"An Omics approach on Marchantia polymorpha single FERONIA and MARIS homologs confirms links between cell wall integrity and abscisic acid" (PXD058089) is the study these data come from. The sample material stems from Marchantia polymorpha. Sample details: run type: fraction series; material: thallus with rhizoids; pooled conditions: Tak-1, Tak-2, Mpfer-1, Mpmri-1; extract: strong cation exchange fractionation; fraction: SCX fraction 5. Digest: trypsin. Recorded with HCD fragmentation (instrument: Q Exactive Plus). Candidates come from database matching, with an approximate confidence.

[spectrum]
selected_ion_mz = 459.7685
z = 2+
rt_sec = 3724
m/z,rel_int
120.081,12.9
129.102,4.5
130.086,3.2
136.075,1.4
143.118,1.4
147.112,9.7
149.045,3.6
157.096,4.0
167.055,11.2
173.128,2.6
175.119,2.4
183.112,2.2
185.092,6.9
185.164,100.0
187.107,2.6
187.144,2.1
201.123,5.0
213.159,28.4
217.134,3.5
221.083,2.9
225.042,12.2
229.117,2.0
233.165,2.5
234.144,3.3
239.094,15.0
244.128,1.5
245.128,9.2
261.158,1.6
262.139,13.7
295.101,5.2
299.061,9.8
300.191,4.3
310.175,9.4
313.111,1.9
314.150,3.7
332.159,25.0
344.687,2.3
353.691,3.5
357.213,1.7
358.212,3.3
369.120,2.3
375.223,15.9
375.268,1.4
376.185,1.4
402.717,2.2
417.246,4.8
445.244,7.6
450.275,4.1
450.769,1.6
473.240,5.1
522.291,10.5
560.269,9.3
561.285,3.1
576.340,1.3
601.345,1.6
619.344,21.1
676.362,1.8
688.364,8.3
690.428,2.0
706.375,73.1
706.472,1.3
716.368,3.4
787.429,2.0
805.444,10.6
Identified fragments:
ion	m/z
y1	147.112
y2	262.139
y3	375.223
y4	522.291
y5	619.344
y5++	310.175
y6	706.375
y6++	353.691
y7	805.444
b2	213.159
b3	300.191
y1-H2O	129.102
y1-NH3	130.086
y2-H2O	244.128
y3-H2O	357.213
y6-H2O	688.364
y6-H2O++	344.687
y7-H2O	787.429
a2	185.164
int SP-CO	157.096
int SP	185.092
int VS	187.107
int ID-CO	201.123
int PF-CO	217.134
int ID	229.117
int FI-CO	233.165
int PF	245.128
int FI	261.158
int SPF-H2O	314.150
int SPF	332.159
int PFI	358.212
int FID	376.185
int SPFI	445.244
int PFID	473.240
immonium F	120.081
Interpretation: LVSPFIDK, almost certain
Mods: none
Theoretical neutral mass: 917.5222 Da
Matched intensity: 78%
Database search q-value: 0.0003
Protein: CRAL-TRIO domain-containing protein (AXG93_3309s1280, A0A176W5Q4)
Residues: 220-227
Protein's organism: Marchantia polymorpha
Precursor neutral mass: 917.522 Da
Residues the ladder does not order: none